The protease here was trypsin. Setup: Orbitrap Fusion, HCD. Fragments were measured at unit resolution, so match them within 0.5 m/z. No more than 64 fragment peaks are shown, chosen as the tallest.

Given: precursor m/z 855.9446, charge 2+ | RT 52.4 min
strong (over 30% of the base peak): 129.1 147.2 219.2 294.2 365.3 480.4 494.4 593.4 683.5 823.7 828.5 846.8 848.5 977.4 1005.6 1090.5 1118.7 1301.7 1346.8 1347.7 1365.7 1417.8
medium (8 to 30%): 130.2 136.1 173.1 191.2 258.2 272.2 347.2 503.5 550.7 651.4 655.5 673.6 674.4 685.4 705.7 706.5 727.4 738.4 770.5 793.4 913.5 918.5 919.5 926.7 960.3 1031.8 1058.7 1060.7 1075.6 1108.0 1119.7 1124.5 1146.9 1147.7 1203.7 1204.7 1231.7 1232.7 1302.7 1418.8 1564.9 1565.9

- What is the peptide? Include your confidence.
  TAVSASRNMSIIDAFK
P(correct): 0.99

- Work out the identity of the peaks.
  129.1 = y1-H2O; 147.2 = y1; 173.1 = b2; 272.2 = b3; 294.2 = y2; 347.2 = y3-H2O; 365.3 = y3; 480.4 = y4; 503.5 = b10²⁺; 593.4 = y5; 655.5 = b7-H2O; 706.5 = y6; 793.4 = y7; 846.8 = prec-H2O²⁺; 918.5 = b9; 1005.6 = b10; 1118.7 = b11; 1119.7 = b11+i; 1203.7 = a12; 1231.7 = b12; 1232.7 = b12+i; 1346.8 = b13; 1347.7 = b13+i; 1417.8 = b14; 1418.8 = b14+i; 1564.9 = b15; 1565.9 = b15+i

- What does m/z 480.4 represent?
  Identity of m/z 480.4: y4 - the last 4 residues (DAFK), charge 1+.

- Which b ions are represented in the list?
  b2, b3, b9, b10, b11, b12, b13, b14 and b15.

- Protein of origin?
  Double-strand break repair protein MRE11 (MRE11, P49959), residues 610 to 625.